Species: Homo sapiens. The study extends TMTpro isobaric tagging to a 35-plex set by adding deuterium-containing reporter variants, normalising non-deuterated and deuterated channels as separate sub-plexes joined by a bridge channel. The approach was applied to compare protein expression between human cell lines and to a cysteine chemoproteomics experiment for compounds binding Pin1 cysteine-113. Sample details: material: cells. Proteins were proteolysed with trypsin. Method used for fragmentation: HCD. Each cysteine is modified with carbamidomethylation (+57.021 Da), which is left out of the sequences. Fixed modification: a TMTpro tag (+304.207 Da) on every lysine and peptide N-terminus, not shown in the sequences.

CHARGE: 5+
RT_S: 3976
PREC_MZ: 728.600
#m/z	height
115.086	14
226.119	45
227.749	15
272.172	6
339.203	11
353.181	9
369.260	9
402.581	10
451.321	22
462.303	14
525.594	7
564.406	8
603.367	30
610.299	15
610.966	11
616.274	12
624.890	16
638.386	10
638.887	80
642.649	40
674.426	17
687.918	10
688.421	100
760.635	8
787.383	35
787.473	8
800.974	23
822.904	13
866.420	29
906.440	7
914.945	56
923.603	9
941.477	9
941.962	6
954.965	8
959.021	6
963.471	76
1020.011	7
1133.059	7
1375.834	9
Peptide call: KWPQGAVPQLPPSAPATSEMTTTPERPR (good, 90%)
Modified residues: only the fixed ones
Monoisotopic mass: 3637.9536 Da
Share of listed intensity explained: 76%
Cleavages seen: 12 of 27
Taxon: Homo sapiens
Order not shown by the fragments: P3-G5, P8-Q9, P15-R26, P27-R28
Fragment assignments: internal PQ = 226.119, y2 = 272.172, internal PQL = 339.203, internal PPSA = 353.181, b1^2 = 369.260, b2^2 = 462.303, b5^2 = 603.367, y17^3 = 610.299, b6^2 = 638.887, y18^3 = 642.649, b7^2 = 688.421, y14^2 = 787.383, b9^2 = 800.974, y15^2 = 822.904, y16^2 = 866.420, y17-NH3^2 = 906.440, y17^2 = 914.945, b2 = 923.603, y18-NH3^2 = 954.965, y18^2 = 963.471, y19^2 = 1020.011, b7 = 1375.834